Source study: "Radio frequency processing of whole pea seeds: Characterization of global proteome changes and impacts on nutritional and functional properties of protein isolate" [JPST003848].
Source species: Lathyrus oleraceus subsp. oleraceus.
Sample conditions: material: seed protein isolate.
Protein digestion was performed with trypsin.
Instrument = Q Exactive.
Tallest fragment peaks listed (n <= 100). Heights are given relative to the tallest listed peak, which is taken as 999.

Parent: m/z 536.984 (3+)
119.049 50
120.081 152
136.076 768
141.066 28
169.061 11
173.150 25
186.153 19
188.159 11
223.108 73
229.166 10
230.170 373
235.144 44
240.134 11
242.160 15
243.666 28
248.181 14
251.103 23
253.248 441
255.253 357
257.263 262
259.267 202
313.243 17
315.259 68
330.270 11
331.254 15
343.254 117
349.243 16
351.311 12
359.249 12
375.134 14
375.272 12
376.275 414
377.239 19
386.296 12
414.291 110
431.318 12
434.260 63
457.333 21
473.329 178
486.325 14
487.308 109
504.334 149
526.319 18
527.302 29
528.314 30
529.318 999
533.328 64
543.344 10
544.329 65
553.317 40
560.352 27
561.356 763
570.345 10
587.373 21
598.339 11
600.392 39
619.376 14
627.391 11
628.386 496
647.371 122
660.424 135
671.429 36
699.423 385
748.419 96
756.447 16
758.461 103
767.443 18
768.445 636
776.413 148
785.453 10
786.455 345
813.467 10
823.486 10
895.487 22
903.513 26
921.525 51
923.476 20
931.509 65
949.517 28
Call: [+229.1629]-LADVASYVGQK[+229.1629]
Certainty: secure
Modified residues: a TMT 6/10/11-plex tag on the N-terminus and a TMT 6/10/11-plex tag on K11
Elemental formula: C67[13C]8H123N15[15N]2O21
Calculated monoisotopic mass: 1607.9289 Da
Intensity explained: 69%
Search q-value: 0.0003
From protein: Oleosin (KIW84_035287, A0A9D4Y0S6)
Protein positions: 161-171
Precursor neutral mass: 1607.930 Da
Peak assignments:
m/z 376.275: y1
m/z 504.334: y2
m/z 561.356: y3
m/z 660.424: y4
m/z 823.486: y5
m/z 343.254: b1
m/z 414.291: b2
m/z 529.318: b3
m/z 628.386: b4
m/z 699.423: b5
m/z 786.455: b6
m/z 949.517: b7
m/z 359.249: y1-NH3
m/z 486.325: y2-H2O
m/z 487.308: y2-NH3
m/z 543.344: y3-H2O
m/z 544.329: y3-NH3
m/z 768.445: b6-H2O
m/z 931.509: b7-H2O
m/z 315.259: a1
m/z 386.296: a2
m/z 600.392: a4
m/z 671.429: a5
m/z 758.461: a6
m/z 921.525: a7
m/z 223.108: int. SY-CO
m/z 251.103: int. SY
m/z 136.076: immonium Y
m/z 230.170: tag ion